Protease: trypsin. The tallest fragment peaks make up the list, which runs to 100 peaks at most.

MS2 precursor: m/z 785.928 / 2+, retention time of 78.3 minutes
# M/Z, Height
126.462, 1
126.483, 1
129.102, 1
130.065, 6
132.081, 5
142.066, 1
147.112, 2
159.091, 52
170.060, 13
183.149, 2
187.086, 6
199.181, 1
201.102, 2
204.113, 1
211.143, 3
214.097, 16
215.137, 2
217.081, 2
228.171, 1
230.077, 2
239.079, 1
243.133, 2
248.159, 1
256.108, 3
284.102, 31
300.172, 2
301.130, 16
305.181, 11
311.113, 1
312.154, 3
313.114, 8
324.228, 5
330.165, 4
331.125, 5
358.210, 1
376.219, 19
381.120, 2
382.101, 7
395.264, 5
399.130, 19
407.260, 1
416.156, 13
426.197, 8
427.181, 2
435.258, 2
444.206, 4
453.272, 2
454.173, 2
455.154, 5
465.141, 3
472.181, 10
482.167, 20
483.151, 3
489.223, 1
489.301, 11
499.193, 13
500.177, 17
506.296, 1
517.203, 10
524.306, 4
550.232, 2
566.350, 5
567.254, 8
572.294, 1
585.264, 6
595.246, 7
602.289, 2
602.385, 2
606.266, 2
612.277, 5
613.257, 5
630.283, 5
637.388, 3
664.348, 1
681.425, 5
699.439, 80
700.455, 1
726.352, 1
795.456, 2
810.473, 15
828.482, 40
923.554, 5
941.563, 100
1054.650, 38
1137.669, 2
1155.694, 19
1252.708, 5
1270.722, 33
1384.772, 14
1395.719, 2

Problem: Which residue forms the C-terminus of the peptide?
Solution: That is lysine (K).

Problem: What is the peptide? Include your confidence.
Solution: {"WNDTIIEPLLAGTK": "99%"}

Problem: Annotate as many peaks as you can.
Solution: 941.563 [y(9)], 699.439 [y(7)], 159.091 [immonium W], 828.482 [y(8)], 1054.650 [y(10)], 1270.722 [y(12)], 284.102 [b(2)-NH3], 376.219 [y(4)], 399.130 [b(3)-NH3], 1155.694 [y(11)], 500.177 [b(4)-NH3], 301.130 [b(2)], 810.473 [y(8)-H2O], 1384.772 [y(13)], 416.156 [b(3)], 499.193 [b(4)-H2O], 305.181 [y(3)], 489.301 [y(5)], 517.203 [b(4)], 313.114 [internal NDT-H2O], 1252.708 [y(12)-H2O], 681.425 [y(7)-H2O], 324.228 [internal PLL], 395.264 [internal PLLA], 630.283 [b(5)], 923.554 [y(9)-H2O], 612.277 [b(5)-H2O], 613.257 [b(5)-NH3], 331.125 [internal NDT], 330.165 [internal DTI], 444.206 [internal NDTI], 312.154 [internal DTI-H2O], 211.143 [internal PL], 217.081 [internal DT], 230.077 [internal ND], 602.289 [a(5)], 183.149 [internal PL-CO], 147.112 [y(1)], 215.137 [internal TI], 243.133 [internal IE], 453.272 [internal IIEP], 602.385 [y(6)], 358.210 [y(4)-H2O], 129.102 [y(1)-H2O], 248.159 [y(2)]